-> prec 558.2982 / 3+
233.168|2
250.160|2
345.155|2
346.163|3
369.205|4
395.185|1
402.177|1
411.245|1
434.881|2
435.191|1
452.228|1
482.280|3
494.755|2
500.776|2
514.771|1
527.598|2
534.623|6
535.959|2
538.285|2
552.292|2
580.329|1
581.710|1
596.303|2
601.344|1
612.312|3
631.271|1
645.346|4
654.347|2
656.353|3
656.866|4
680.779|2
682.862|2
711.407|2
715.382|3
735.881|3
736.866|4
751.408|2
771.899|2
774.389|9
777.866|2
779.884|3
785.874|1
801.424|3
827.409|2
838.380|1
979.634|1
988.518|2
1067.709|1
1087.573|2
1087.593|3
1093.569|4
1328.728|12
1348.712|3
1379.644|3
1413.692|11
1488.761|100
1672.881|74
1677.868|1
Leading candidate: AIC(+57.02)QLVK(+86.04)EYIGHR
ID confidence: probable
Other candidates: nothing close
Modified residues: carbamidomethylation on C3 and hydroxyisobutyrylation on K7
Formula: C74H121N21O21S
Precursor mass error: -2.3 ppm
Matched intensity: 72%
Cleavages seen: 9 of 12
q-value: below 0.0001
Protein: WD repeat-containing protein 37 (Wdr37, Q8CBE3)
Precursor neutral mass: 1671.873 Da
What each peak is:
  1488.76 y11
  1672.88 prec
  1328.73 y10
  774.39 y6
  369.21 y3
  645.35 y5
  1087.59 y8
  801.42 y12++
  656.35 y10-NH3++
  735.88 y11-H2O++
  482.28 y4
  345.16 b3
  988.52 y7
  596.30 b9++
  494.76 y7++
  552.29 prec-H2O+++
  514.77 b8++
  402.18 IC(+57.02)Q internal

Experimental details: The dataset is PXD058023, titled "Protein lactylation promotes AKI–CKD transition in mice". The sample derives from Mus musculus. The study asks whether protein lactylation drives the transition from acute kidney injury to chronic kidney disease in mice. Severe and moderate ischemic AKI models (35 or 25 min bilateral renal ischemia) were compared, and the lactylome of kidney tissue was profiled over time after injury. Experimental condition: material: kidney. Cleaved with trypsin. Instrument of acquisition: timsTOF Pro. Fragment peaks have been charge-reduced to 1+ wherever their charge could be determined.